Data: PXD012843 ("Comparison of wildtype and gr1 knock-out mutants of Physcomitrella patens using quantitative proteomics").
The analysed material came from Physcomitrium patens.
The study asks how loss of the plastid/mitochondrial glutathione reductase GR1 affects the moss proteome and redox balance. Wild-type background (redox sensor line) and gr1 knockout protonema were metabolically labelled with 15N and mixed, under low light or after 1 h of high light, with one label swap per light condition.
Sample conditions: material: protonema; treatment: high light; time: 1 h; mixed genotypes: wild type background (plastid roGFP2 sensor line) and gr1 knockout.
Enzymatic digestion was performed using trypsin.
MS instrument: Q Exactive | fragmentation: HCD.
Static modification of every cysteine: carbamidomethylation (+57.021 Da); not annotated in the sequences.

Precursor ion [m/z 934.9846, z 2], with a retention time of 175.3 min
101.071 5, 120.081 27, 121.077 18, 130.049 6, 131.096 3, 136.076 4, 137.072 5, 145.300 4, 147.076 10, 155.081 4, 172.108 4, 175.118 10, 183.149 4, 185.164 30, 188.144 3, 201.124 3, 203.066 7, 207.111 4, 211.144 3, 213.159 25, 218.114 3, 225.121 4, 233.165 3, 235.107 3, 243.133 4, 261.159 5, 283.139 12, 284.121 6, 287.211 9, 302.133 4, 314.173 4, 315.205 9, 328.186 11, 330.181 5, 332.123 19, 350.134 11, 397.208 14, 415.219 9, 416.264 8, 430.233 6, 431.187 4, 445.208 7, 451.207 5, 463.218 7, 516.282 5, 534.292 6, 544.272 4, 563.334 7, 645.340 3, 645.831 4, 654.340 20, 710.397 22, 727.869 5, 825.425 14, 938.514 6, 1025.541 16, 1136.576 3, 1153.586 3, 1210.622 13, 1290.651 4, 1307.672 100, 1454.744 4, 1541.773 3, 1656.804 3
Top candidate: LVDSFPGQSIDFFGALR
Est. probability: 99%
Could also be: nothing close
Mods: none | Molecular formula: C87H129N21O25 | Calculated monoisotopic mass: 1867.9468 Da | Error: +4.2 ppm | Share of listed intensity explained: 75% | Bonds covered: 13 of 16 | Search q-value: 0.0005 | Observed mass: 1867.955 Da | Order not shown by the fragments: L1-V2, G14-L16
What each peak is: y1 175.118 | y4 416.264 | y5 563.334 | y6 710.397 | y7 825.425 | y8 938.514 | y9 1025.541 | y10 1153.586 | y11 1210.622 | y12 1307.672 | y12²⁺ 654.340 | y13 1454.744 | y13²⁺ 727.869 | y14 1541.773 | y15 1656.804 | b2 213.159 | b3 328.186 | b4 415.219 | y10-NH3 1136.576 | y12-NH3 1290.651 | y12-H2O²⁺ 645.340 | y12-NH3²⁺ 645.831 | b4-H2O 397.208 | b5-H2O 544.272 | a2 185.164 | int PG 155.081 | int SI 201.124 | int DS 203.066 | int SF-CO 207.111 | int SF 235.107 | int PGQ 283.139 | int VDS 302.133 | int DSF-H2O 332.123 | int DSF 350.134 | int SIDF 463.218 | imm Q 101.071 | imm F 120.081